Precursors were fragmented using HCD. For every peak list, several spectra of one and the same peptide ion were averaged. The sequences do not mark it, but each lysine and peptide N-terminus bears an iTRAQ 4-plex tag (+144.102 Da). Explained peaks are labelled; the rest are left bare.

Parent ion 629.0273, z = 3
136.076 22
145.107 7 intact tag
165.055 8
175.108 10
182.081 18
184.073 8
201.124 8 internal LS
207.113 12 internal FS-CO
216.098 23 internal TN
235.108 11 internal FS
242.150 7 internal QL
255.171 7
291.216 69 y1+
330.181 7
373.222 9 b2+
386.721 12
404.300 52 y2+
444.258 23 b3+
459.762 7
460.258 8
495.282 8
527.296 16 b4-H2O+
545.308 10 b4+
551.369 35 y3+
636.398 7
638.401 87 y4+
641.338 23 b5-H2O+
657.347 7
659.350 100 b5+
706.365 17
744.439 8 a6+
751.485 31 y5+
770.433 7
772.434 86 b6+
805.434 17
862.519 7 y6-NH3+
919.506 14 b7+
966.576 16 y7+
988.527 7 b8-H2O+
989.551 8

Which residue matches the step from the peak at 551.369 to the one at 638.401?
Spacing 87.032 -> serine (S), residue mass 87.032.

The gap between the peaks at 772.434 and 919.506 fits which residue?
Difference 147.072, in line with phenylalanine (F) (residue mass 147.068).

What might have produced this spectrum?
DLATNLFSQLSFLK
Probability: 99%

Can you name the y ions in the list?
y1, y2, y3, y4, y5 and y7.

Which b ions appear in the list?
b2, b3, b4, b5, b6 and b7.

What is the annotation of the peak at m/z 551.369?
Ion y3+ is the peak at m/z 551.369: the last 3 residues (FLK), charge 1+.